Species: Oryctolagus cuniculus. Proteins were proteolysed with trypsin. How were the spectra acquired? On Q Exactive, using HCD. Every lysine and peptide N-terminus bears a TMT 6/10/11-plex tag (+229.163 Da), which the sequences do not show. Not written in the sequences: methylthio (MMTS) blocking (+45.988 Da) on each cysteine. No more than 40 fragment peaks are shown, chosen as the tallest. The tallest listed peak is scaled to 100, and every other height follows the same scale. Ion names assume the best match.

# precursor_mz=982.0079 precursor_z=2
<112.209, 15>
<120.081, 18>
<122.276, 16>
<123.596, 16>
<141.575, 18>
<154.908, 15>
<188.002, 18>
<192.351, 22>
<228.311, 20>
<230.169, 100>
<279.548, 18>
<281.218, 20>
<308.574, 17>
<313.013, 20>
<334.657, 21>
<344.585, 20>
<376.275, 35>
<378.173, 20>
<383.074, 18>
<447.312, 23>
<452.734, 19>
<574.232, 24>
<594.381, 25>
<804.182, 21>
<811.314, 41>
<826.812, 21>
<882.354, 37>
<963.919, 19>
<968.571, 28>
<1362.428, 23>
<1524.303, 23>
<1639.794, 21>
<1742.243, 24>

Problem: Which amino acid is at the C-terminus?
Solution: K = lysine.

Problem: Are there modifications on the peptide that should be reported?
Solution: Negative.

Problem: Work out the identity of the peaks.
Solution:
120.08	imm F
230.17	tag ion
376.28	y1
447.31	y2
594.38	y3
811.31	b5
882.35	b6
968.57	y6

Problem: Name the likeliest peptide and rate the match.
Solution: SCETDALINFFAK (confidence 99%)

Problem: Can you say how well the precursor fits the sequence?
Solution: Error in ppm: +0.8 (calculated m/z 982.0071).